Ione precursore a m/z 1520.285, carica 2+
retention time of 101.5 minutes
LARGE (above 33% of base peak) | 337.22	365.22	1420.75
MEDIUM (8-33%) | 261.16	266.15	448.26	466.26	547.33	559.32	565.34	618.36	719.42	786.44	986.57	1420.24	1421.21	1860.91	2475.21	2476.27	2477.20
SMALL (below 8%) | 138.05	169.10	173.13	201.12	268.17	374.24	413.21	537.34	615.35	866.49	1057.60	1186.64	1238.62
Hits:
- TVPPAVPGVTFLSGGQSEEEASINLNAINK - high
Mods: none | Elemental formula: C133H215N35O46 | Order taken from the database: T1-V2, P3-A5, P7-G8, V9-L12, S13-E19, S22-I23, N24-L25, N26-A27, N29-K30
What each peak is: a2 at 173.13, b2 at 201.12, y2 at 261.16, internal PPA at 266.15, internal PAV at 268.17, internal VPPA at 365.22, y3 at 374.24, b5-H2O at 448.26, b5 at 466.26, a6 at 537.34, b6-H2O at 547.33, y5 at 559.32, b6 at 565.34, internal PGVTFL at 615.35, b8 at 719.42, y7 at 786.44, y9 at 986.57, y10 at 1057.60, y11 at 1186.64, y28++ at 1420.24, y18 at 1860.91, y24 at 2475.21

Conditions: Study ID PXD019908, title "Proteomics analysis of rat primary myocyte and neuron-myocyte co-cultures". The sample analysed here came from Rattus norvegicus. Recorded for this sample: material: neonatal cardiomyocyte and sympathetic neuron co-culture cells; treatment: co-culture with sympathetic stellate neurons. Digested with trypsin. Instrument: Q Exactive.